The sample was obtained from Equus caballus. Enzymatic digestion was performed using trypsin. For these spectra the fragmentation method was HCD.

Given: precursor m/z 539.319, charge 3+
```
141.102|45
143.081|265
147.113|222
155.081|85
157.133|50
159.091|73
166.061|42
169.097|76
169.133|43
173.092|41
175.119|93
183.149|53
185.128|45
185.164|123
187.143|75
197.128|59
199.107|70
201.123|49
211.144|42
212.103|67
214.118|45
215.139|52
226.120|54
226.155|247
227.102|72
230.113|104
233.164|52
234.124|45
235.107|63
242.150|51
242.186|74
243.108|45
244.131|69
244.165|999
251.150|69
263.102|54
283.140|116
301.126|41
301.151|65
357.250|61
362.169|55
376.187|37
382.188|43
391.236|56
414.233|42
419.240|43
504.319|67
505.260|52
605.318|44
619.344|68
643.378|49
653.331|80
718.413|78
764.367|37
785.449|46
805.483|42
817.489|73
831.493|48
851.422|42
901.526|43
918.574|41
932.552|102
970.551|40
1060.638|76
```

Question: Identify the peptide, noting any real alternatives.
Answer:
1. AAATQLKTLVDFLPK	99%

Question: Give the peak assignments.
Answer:
m/z 244.165: y2
m/z 143.081: b2
m/z 226.155: y2-H2O
m/z 147.113: y1
m/z 283.140: ATQ-H2O internal
m/z 932.552: y8
m/z 718.413: y6
m/z 1060.638: y9
m/z 244.131: AAT internal
m/z 619.344: y5
m/z 504.319: y4
m/z 301.151: ATQ internal
m/z 357.250: y3
m/z 362.169: VDF internal
m/z 226.120: AAT-H2O internal
m/z 831.493: y7
m/z 785.449: b8
m/z 214.118: b3
m/z 414.233: ATQL internal
m/z 376.187: DFL internal

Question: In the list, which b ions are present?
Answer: b2, b3 and b8.

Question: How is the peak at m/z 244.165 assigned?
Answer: The ion y2 accounts for m/z 244.165: the last 2 residues (PK), charge 1+.

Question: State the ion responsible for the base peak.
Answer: m/z 244.165 is y2: the last 2 residues (PK), charge 1+.